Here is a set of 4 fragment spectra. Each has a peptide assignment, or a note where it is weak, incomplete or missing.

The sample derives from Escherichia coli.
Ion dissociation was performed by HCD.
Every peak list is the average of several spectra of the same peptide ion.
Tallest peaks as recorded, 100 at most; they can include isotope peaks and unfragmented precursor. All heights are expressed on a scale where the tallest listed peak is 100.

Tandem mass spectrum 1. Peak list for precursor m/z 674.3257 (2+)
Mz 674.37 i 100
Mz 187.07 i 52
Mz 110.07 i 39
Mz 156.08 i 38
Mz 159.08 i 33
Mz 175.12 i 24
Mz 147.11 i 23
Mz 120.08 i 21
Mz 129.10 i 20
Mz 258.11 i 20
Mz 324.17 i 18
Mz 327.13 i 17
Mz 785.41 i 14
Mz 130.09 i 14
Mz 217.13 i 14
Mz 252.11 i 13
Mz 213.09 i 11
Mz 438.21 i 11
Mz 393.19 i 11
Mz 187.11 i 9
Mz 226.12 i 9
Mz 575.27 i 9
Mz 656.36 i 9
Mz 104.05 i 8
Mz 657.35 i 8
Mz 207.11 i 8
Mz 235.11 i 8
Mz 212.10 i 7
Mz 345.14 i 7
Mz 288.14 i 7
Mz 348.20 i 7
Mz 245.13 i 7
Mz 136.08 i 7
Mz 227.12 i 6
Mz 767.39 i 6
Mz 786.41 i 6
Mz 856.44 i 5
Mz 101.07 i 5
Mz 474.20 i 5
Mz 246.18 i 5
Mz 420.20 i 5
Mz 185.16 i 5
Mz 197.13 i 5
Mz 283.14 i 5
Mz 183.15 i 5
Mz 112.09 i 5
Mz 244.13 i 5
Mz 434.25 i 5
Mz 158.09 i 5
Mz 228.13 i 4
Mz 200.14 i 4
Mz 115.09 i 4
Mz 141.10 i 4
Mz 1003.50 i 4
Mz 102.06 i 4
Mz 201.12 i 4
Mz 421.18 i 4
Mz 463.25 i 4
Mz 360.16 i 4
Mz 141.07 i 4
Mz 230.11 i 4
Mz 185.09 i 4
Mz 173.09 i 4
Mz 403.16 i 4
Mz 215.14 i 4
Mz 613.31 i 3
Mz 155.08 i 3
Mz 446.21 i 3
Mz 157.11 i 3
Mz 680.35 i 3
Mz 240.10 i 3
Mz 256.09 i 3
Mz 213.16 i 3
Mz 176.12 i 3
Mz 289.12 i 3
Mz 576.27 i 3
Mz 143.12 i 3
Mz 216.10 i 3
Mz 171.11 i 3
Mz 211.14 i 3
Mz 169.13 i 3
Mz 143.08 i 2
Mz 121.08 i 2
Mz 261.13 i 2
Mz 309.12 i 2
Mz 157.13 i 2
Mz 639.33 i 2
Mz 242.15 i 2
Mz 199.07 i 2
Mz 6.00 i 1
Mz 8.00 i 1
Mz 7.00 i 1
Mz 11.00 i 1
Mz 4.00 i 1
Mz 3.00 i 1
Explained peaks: y_1 (156.08); y_2 (227.12); y_3 (324.17); y_4 (438.21); y_5 (575.27); y_7 (785.41); y_8 (856.44); b_2 (187.07); b_3 (258.11); b_4 (345.14); y_4-H2O (420.20); y_4-NH3 (421.18); b_3-H2O (240.10); b_4-H2O (327.13); b_5-H2O (474.20); a_2 (159.08); a_3 (230.11); internal AA-CO (115.09); internal AA (143.08); internal PL-CO (183.15); internal SF-CO (207.11); internal PL (211.14); internal NP (212.10); internal SF (235.11); internal HN (252.11); internal NPA (283.14); internal PLH (348.20); H immonium (110.07); F immonium (120.08); F immonium iso1 (121.08); y_5 iso1 (576.27); y_7 iso1 (786.41)
Top candidate: DAASFAPLHNPAH
Match probability: 0.99
Runners-up: none
Modifications: none | Elemental formula: C60H86N18O18

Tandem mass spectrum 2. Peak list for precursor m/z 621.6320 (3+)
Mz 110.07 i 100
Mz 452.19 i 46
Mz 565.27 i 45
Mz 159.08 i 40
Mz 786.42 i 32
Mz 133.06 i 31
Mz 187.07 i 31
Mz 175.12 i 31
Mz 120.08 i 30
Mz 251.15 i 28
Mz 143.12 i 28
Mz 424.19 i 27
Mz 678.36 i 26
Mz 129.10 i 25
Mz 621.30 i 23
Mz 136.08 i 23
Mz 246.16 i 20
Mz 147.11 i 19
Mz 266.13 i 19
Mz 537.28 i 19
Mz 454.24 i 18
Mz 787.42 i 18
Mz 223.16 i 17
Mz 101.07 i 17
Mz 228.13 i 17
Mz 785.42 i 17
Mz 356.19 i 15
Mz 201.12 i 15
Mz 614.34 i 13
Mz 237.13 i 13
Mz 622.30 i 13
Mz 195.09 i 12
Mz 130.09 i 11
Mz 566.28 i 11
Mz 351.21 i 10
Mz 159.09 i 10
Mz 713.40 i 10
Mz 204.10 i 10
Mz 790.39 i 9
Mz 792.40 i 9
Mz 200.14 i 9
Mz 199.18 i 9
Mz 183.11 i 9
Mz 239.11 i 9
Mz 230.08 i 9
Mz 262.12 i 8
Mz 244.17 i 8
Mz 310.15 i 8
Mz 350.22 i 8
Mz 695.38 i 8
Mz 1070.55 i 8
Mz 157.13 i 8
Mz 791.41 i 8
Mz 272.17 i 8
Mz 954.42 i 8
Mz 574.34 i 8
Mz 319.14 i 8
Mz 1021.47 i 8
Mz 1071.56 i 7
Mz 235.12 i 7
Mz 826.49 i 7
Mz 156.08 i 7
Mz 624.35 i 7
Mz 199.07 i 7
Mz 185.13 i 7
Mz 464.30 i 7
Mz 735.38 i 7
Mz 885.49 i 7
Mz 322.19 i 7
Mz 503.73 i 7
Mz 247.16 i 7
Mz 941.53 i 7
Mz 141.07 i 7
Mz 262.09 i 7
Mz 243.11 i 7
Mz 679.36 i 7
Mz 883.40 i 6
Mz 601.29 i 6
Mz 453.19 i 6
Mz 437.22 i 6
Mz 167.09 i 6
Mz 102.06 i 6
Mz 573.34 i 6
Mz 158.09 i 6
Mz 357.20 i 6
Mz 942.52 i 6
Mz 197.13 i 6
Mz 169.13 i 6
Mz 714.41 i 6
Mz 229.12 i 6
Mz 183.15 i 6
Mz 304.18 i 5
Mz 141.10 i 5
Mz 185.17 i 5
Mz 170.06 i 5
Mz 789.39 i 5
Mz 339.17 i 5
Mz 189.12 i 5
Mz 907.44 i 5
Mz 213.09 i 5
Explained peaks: y_1 (133.06); y_2 (204.10); y_4 (454.24); y_6 (624.35); y_7 (695.38); b_2 (187.07); b_5 (452.19); b_6 (565.27); b_7 (678.36); b_8 (735.38); b_9 (792.40); b_11 (1021.47); y_4-NH3 (437.22); a_2 (159.08); a_5 (424.19); a_6 (537.28); internal IGG (228.13); internal GGN[+0.9840] (230.08); internal AGH (266.13); internal HLA (322.19); internal VHL (350.22); H immonium (110.07); b_5 iso1 (453.19); b_6 iso1 (566.28); b_7 iso1 (679.36)
Top candidate: DAAGHLIGGN[+0.9840]NM[+15.9949]AAVHLAN
Match probability: 0.70
Runners-up: DAAGHLIGGNN[+0.9840]M[+15.9949]AAVHLAN (prob. 0.25)

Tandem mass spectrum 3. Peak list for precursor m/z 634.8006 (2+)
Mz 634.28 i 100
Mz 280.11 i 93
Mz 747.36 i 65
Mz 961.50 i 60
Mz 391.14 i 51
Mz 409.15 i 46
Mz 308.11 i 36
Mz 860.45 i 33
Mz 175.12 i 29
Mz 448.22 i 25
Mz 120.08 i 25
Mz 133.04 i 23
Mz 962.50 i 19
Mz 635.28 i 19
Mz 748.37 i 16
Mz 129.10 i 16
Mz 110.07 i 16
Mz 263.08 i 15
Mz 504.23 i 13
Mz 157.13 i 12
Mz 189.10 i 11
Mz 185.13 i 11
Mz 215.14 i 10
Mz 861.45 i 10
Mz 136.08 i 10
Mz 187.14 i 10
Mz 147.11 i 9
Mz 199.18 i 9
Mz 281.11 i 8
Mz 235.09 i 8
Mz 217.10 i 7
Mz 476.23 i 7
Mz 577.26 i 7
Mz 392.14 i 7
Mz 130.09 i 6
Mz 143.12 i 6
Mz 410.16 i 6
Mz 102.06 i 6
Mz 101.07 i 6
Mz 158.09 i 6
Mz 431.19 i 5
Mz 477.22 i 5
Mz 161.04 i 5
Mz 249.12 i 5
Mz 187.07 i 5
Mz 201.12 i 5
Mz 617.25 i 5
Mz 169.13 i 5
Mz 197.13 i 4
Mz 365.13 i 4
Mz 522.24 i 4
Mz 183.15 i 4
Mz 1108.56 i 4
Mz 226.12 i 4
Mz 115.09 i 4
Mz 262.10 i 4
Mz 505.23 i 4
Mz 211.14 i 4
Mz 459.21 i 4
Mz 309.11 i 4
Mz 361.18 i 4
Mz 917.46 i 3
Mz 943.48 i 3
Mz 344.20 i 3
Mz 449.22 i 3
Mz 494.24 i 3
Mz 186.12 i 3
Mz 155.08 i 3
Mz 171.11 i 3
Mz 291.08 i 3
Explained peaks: y_1 (175.12); y_3 (361.18); y_4 (448.22); y_5 (577.26); y_7 (747.36); y_8 (860.45); y_9 (961.50); y_10 (1108.56); b_2 (308.11); b_3 (409.15); b_4 (522.24); y_1-NH3 (158.09); y_4-NH3 (431.19); y_6-NH3 (617.25); y_9-H2O (943.48); b_3-H2O (391.14); b_4-H2O (504.23); a_1 (133.04); a_2 (280.11); a_4 (494.24); internal IG-CO (143.12); internal IG (171.11); internal GE (187.07); internal TL-CO (187.14); internal TL-H2O (197.13); internal TL (215.14); internal FT (249.12); E immonium (102.06); F immonium (120.08); a_2 iso1 (281.11); b_2 iso1 (309.11); b_3-H2O iso1 (392.14); b_3 iso1 (410.16); y_4 iso1 (449.22); b_4-H2O iso1 (505.23); y_7 iso1 (748.37); y_8 iso1 (861.45); y_9 iso1 (962.50)
Top candidate: C[+57.0215]FTLIGESGER
Match probability: 0.99
Runners-up: none
Modifications: carbamidomethylation on C1 | Elemental formula: C53H85N15O19S

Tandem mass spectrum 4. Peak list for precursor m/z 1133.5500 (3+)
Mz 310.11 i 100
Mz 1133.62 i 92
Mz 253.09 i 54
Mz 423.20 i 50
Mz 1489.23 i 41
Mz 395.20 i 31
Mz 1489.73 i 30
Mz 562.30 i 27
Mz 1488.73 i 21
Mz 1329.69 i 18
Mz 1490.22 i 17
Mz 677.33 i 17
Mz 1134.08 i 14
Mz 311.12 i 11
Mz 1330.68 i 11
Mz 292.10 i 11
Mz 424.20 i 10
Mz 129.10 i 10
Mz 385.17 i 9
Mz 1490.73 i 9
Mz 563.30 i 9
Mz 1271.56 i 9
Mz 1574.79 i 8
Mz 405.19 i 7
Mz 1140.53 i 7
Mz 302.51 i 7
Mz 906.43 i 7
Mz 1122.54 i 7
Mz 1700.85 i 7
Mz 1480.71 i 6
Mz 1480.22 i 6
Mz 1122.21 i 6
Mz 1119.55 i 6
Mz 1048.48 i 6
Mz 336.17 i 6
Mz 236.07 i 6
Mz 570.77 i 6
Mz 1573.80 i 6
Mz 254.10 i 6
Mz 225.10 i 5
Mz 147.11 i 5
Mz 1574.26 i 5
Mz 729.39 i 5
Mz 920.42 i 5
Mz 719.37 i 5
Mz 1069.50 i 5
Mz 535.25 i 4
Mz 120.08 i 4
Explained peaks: y_1 (147.11); y_5 (562.30); y_6 (677.33); y_10 (1119.55); y_12 (1329.69); y_13(2+) (729.39); y_16 (1700.85); y_28(2+) (1488.73); y_30(2+) (1573.80); b_2 (253.09); b_3 (310.11); b_4 (423.20); b_9 (906.43); b_10 (1069.50); b_10(2+) (535.25); b_11 (1140.53); b_11(2+) (570.77); b_12 (1271.56); y_1-H2O (129.10); y_28-NH3(2+) (1480.22); b_3-H2O (292.10); b_4-H2O (405.19); a_2 (225.10); a_4 (395.20); internal PATD (385.17); b_2 iso1 (254.10); b_3 iso1 (311.12); b_4 iso1 (424.20); y_5 iso1 (563.30); y_12 iso1 (1330.68); y_28-NH3(2+) iso1 (1480.71); y_28(2+) iso1 (1489.23); y_28(2+) iso2 (1489.73); y_28(2+) iso3 (1490.22)
Top candidate: DHGLPATDVYAMAQVEGADKPLSNLQN[+0.9840]GQMVK
Match probability: 0.90
Runners-up: none
Modifications: deamidation on N27 | Elemental formula: C145H232N40O50S2